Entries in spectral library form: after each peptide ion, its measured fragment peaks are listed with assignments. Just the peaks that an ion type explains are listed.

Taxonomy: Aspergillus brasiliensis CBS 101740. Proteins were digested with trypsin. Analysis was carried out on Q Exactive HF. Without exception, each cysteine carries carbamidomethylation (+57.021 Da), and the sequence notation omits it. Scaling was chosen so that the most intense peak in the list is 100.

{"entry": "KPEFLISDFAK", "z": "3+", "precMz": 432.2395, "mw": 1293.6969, "ms2": [[120.081, 100, "imm. F"], [129.102, 60, "y1-H2O+"], [147.113, 24, "y1+"], [218.151, 41, "y2+"], [350.135, 21, "int SDF"], [502.264, 34, "b4+"], [567.275, 65, "y5+"], [615.344, 64, "b5+"]]}
Posterior probability: 0.99

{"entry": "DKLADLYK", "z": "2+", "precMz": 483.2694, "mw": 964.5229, "ms2": [[84.081, 32, "imm. K-NH3"], [86.097, 48, "imm. L/I"], [129.102, 100, "y1-H2O+"], [130.086, 17, "y1-NH3+"], [136.075, 21, "imm. Y"], [147.112, 31, "y1+"], [226.119, 27, "b2-H2O+"], [244.128, 15, "b2+"], [300.154, 21, "int LAD"], [310.173, 14, "y2+"], [423.256, 10, "y3+"], [474.753, 5, "precursor-NH3++"], [538.280, 5, "y4+"], [609.328, 27, "y5+"], [722.407, 31, "y6+"]]}
Posterior probability: 0.99

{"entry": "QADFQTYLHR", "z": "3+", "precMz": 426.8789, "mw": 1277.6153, "ms2": [[101.071, 28, "a1+"], [110.072, 22, "imm. H"], [120.081, 100, "imm. F"], [136.075, 80, "imm. Y"], [175.118, 65, "y1+"], [312.178, 32, "y2+"], [400.219, 18, "y6-H2O++"], [400.705, 23, "y6-NH3++"], [425.263, 46, "y3+"], [444.186, 20, "b4-H2O+"], [588.323, 29, "y4+"], [689.371, 36, "y5+"]]}
Posterior probability: 0.99

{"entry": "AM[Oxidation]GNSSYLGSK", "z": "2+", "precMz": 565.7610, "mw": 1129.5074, "ms2": [[84.081, 24, "imm. K-NH3"], [129.102, 49, "y1-H2O+"], [147.113, 34, "y1+"], [155.082, 47, "b2-CH4SO+"], [219.079, 42, "b2+"], [234.145, 19, "y2+"], [291.165, 61, "y3+"], [404.247, 44, "y4+"], [654.340, 19, "y6+"], [741.370, 29, "y7+"], [894.437, 15, "y9-H2O+"], [912.438, 100, "y9+"]]}
Posterior probability: 0.99

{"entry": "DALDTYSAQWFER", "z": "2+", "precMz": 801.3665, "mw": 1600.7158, "ms2": [[120.080, 40, "imm. F"], [136.075, 34, "imm. Y"], [159.076, 39, "a2+"], [159.091, 80, "imm. W"], [175.118, 69, "y1+"], [187.070, 99, "b2+"], [217.081, 38, "int DT"], [300.158, 21, "b3+"], [451.231, 25, "y3+"], [637.311, 35, "y4+"], [765.367, 39, "y5+"], [836.398, 47, "y6+"], [923.423, 100, "y7+"], [1086.495, 98, "y8+"], [1187.528, 53, "y9+"], [1302.562, 77, "y10+"]]}
Posterior probability: 0.99